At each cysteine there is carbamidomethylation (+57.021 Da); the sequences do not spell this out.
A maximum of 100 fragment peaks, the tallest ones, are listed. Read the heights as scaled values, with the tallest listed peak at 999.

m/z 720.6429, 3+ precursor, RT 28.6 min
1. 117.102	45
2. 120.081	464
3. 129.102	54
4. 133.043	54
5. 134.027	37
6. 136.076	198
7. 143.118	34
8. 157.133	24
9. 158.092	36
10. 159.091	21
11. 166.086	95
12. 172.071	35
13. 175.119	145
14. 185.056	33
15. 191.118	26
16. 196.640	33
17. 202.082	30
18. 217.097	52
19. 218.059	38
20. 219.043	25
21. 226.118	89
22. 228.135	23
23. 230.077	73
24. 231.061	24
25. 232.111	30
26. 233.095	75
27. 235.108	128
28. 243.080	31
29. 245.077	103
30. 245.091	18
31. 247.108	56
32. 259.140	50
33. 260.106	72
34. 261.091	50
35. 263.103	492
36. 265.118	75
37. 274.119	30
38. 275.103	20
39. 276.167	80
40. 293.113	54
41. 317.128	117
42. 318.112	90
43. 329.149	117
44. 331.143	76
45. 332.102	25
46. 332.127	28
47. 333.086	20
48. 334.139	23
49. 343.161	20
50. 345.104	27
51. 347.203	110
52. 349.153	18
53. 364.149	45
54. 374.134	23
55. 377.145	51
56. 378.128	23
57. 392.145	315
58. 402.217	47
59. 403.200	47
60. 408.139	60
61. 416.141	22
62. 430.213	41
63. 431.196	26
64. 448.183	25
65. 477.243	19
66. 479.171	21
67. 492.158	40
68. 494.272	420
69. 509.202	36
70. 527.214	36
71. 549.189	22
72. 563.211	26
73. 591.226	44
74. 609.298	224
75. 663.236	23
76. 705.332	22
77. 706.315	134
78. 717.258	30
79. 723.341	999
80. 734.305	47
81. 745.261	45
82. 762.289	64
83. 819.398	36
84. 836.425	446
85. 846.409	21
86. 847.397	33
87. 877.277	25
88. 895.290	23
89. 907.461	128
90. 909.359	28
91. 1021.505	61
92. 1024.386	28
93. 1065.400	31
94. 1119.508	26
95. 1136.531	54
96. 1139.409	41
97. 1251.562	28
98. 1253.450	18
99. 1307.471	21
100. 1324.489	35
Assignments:
| m/z | ion |
|---|---|
| 120.081 | imm. F |
| 133.043 | imm. C(cam) |
| 158.092 | y1-NH3 |
| 175.119 | y1 |
| 202.082 | int DN-CO |
| 218.059 | int CG |
| 228.135 | int IN |
| 230.077 | int DN |
| 231.061 | int DD |
| 232.111 | a2 |
| 235.108 | int N[+0.9840]F-CO |
| 259.140 | y2-NH3 |
| 260.106 | b2 |
| 263.103 | int N[+0.9840]F |
| 276.167 | y2 |
| 317.128 | b3 |
| 331.143 | int CGL |
| 333.086 | int CGN[+0.9840] |
| 334.139 | int DFA |
| 343.161 | int IND |
| 345.104 | int DDN |
| 347.203 | y3 |
| 377.145 | int NDF |
| 378.128 | int N[+0.9840]FD |
| 402.217 | a4 |
| 416.141 | int DDNA |
| 430.213 | b4 |
| 448.183 | int NDFA |
| 477.243 | y4-NH3 |
| 494.272 | y4 |
| 609.298 | y5 |
| 705.332 | y6-H2O |
| 706.315 | y6-NH3 |
| 723.341 | y6 |
| 745.261 | b7-NH3 |
| 762.289 | b7 |
| 819.398 | y7-NH3 |
| 836.425 | y7 |
| 907.461 | y8 |
| 909.359 | b8 |
| 1021.505 | y9 |
| 1024.386 | b9 |
| 1119.508 | y10-NH3 |
| 1136.531 | y10 |
| 1139.409 | b10 |
| 1251.562 | y11 |
| 1253.450 | b11 |
| 1307.471 | b12-NH3 |
| 1324.489 | b12 |
Candidates: {"VCGLCGN[+0.9840]FDDNAINDFATR": 0.60}
Observed mass: 2158.907 Da

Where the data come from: The sample comes from Homo sapiens. The sample: material: sputum. Digestion protease: trypsin. Note that the instrument was Q Exactive HF.